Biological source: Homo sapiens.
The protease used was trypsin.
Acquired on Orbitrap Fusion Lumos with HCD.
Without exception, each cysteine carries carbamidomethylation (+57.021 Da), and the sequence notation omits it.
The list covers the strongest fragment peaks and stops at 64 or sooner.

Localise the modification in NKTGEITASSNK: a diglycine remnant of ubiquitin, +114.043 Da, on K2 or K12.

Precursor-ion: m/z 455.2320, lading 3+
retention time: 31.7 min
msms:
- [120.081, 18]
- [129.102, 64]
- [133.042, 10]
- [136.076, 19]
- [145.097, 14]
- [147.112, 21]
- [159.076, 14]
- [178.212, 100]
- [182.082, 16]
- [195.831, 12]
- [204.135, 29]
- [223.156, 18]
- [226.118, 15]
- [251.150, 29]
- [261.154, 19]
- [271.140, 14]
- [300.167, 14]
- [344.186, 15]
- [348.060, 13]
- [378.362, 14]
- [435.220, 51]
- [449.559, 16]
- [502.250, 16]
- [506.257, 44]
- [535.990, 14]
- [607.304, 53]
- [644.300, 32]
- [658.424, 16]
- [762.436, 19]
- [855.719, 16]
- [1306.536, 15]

The modification must be on K2, not on K12, to fit y4 at 435.220, y5 at 506.257 and y6 at 607.304. Site assignment: K2 (NK(gg)TGEITASSNK).

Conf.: 99%
Fragment annotation: y1-18 129.102 | y1 147.112 | y2 261.154 | y4 435.220 | parent-17(3+) 449.559 | y5 506.257 | y6 607.304 | b5 644.300